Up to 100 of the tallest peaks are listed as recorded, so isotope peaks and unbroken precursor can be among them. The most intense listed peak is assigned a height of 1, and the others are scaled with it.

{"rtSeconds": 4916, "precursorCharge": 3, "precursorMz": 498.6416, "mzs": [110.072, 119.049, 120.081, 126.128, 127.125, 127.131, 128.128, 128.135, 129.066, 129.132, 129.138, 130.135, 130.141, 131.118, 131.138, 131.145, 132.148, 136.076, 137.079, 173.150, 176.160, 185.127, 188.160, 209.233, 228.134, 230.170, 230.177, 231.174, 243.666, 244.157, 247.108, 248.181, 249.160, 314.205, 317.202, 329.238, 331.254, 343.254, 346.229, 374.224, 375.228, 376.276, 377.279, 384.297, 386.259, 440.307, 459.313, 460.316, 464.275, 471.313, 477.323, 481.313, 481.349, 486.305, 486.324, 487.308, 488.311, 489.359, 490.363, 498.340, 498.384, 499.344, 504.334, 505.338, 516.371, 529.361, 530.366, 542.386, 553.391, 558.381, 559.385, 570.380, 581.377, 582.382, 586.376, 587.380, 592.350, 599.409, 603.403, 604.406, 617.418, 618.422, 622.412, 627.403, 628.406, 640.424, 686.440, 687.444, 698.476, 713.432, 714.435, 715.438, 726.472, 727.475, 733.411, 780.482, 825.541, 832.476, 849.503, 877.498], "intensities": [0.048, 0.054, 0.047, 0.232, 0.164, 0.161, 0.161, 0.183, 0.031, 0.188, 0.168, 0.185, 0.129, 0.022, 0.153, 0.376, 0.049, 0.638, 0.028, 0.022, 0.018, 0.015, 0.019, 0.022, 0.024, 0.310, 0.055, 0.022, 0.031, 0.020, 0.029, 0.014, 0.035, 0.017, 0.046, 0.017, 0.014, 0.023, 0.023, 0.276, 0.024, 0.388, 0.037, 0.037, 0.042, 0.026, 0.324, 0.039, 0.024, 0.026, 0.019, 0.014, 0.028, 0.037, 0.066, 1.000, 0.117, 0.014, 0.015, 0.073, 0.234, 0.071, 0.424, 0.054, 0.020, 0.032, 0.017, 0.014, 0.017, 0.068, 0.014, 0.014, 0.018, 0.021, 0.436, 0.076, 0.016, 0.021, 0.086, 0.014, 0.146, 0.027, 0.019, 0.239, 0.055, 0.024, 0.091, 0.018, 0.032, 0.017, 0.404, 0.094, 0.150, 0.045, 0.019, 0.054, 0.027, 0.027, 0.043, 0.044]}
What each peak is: y1 +K(tmt) (376.28) | y2 +Q (504.33) | y3 +L (617.42) | y4 +Y (780.48) | b1 +(tmt)-S (317.20) | b2 +G (374.22) | b3 +I (487.31) | b4 +V (586.38) | b5 +Q (714.44) | b6 +Y (877.50) | y2-H2O (486.32) | y2-NH3++ (244.16) | y3-H2O (599.41) | a2 (346.23) | a3 (459.31) | a4 (558.38) | a5 (686.44) | a6 (849.50) | internal VQ (228.13) | imm Y (136.08) | intact tag (230.17) | reporter (126.13) | reporter (127.13) | reporter (127.13) | reporter (128.13) | reporter (128.14) | reporter (129.13) | reporter (129.14) | reporter (130.14) | reporter (130.14) | reporter (131.14) | reporter (131.15) | reporter M+1 (132.15) | imm Y M+1 (137.08) | intact tag M+1 (231.17) | b2 M+1 (375.23) | y1 M+1 (377.28) | a3 M+1 (460.32) | b3 M+1 (488.31) | y2 M+1 (505.34) | a4 M+1 (559.39) | b4 M+1 (587.38) | y3 M+1 (618.42) | a5 M+1 (687.44) | b5 M+1 (715.44)
Best match: (tmt)-SGIVQYLQK(tmt)
P(correct): 99%
Lower-ranked matches: none in contention
Modifications: a TMT 6/10/11-plex tag on the N-terminus and a TMT 6/10/11-plex tag on K9; Mass error: +0.7 ppm; Cleavages seen: 8 of 8; Source protein: Endoplasmic reticulum aminopeptidase 1 (ERAP1, Q9NZ08); Protein positions: 459-467; Precursor neutral mass: 1492.903 Da; Residues the ladder does not order: none

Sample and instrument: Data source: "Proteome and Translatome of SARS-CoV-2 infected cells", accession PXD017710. The sample material stems from Homo sapiens. Sample conditions: run type: fraction series; material: cells; fraction: 7. Digestion was done with trypsin. Spectra from Q Exactive HF, fragmentation method HCD.